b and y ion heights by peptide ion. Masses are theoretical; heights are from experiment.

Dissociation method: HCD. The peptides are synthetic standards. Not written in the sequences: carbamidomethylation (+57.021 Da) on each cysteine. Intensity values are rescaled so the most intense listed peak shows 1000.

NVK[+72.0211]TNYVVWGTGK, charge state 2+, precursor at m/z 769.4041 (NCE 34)
1324.690/862 y11;
1124.573/538 y10;
1023.526/346 y9;
909.483/171 y8;
746.420/239 y7;
647.351/423 y6;
548.283/1000 y5;
414.235/371 b3;
362.203/562 y4;
305.182/344 y3;
214.119/213 b2;
204.134/296 y2;
147.113/365 y1

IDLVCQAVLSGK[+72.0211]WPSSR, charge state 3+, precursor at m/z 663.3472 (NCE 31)
1259.674/40 y11;
1156.603/46 b11;
1099.582/35 b10;
1089.569/214 y9;
1012.550/11 b9;
976.485/463 y8;
889.453/196 y7;
863.945/43 b15(2+);
832.431/35 y6;
800.397/66 b7;
632.315/608 y5;
601.301/20 b5;
488.746/12 y8(2+);
446.236/1000 y4;
445.230/51 y7(2+);
441.271/32 b4;
416.719/27 y6(2+);
349.183/92 y3;
342.202/73 b3;
316.661/19 y5(2+);
229.118/318 b2;
223.622/52 y4(2+);
175.119/404 y1

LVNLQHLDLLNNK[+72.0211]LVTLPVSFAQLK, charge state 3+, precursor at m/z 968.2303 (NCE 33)
1700.969/20 b14;
1587.885/53 b13;
1515.915/19 y13;
1387.769/219 b12;
1315.798/148 y12;
1273.726/90 b11;
1202.714/362 y11;
1159.683/229 b10;
1105.649/16 b19(2+);
1103.646/413 y10;
1046.599/192 b9;
1002.598/161 y9;
933.515/168 b8;
889.514/1000 y8;
872.504/30 y15(2+);
850.988/19 b14(2+);
818.488/99 b7;
794.446/478 b13(2+);
792.461/42 y7;
705.404/88 b6;
694.388/74 b12(2+);
693.393/204 y6;
606.361/62 y5;
568.345/24 b5;
459.293/110 y4;
445.261/67 y8(2+);
440.287/27 b4;
388.255/75 y3;
327.203/124 b3;
260.197/32 y2;
213.160/64 b2;
147.113/47 y1